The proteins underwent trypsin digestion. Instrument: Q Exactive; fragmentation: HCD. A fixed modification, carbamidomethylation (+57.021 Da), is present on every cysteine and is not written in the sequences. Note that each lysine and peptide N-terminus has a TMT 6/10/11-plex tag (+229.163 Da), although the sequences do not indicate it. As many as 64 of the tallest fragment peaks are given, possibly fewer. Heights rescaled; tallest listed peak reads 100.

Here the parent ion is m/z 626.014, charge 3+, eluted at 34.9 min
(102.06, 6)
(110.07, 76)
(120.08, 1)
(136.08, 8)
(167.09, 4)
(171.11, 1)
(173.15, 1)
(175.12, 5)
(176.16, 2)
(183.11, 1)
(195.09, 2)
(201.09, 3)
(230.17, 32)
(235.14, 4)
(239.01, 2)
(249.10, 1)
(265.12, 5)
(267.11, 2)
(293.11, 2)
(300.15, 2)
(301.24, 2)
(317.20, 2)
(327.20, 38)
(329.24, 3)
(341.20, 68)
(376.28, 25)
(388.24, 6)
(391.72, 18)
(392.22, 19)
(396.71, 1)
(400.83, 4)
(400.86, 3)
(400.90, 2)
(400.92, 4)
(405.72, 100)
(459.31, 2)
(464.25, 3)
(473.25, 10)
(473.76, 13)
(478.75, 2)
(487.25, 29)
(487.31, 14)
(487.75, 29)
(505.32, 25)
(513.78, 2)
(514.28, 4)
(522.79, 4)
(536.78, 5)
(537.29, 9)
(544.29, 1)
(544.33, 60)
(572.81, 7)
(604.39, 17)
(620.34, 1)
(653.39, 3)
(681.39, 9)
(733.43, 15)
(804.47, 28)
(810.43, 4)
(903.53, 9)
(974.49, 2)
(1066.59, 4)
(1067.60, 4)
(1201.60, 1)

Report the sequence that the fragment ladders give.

At charge 3+, a precursor m/z of 626.014 gives a neutral mass of 1875.020 Da.

The y series goes from the C-terminus, and its starting value is water plus a proton (19.018):
y1 376.28: +357.26 = K(+229.16)
y2 505.32: +129.04 = E
y3 604.39: +99.07 = V
y4 733.43: +129.04 = E
y5 804.47: +71.04 = A
y6 903.53: +99.06 = V
y7 1066.59: +163.06 = Y
Between the last y ion and the whole peptide (MH+): 809.44 = a stretch of undetermined residues

With a proton (1.007) as the starting point, the b ladder from the N-terminus reads:
b1 317.20: +316.19 = S with the terminal +229.16
b2 388.24: +71.04 = A
b3 487.31: +99.07 = V
b4 544.33: +57.02 = G
b5 681.39: +137.06 = H
b6 810.43: +129.04 = E

Sequence matched: SAVGHEYVAEVEK (theoretical mass 1875.014 Da).

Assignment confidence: confident
Matched peaks: 376.28: y1, 505.32: y2, 604.39: y3, 733.43: y4, 804.47: y5, 903.53: y6, 1066.59: y7, 317.20: b1, 388.24: b2, 487.31: b3, 544.33: b4, 681.39: b5, 341.20: b5++, 810.43: b6, 405.72: b6++, 487.25: b7++, 536.78: b8++, 396.71: b6-H2O++, 459.31: a3, 653.39: a5, 620.34: prec-NH3+++, 167.09: int GH-CO, 171.11: int AV, 195.09: int GH, 201.09: int AE, 249.10: int HE-H2O, 265.12: int EY-CO, 267.11: int HE, 293.11: int EY, 300.15: int VAE, 102.06: immonium E, 110.07: immonium H, 136.08: immonium Y, 230.17: cleaved tag, 487.75: b7++ M+1, 1067.60: y7 M+1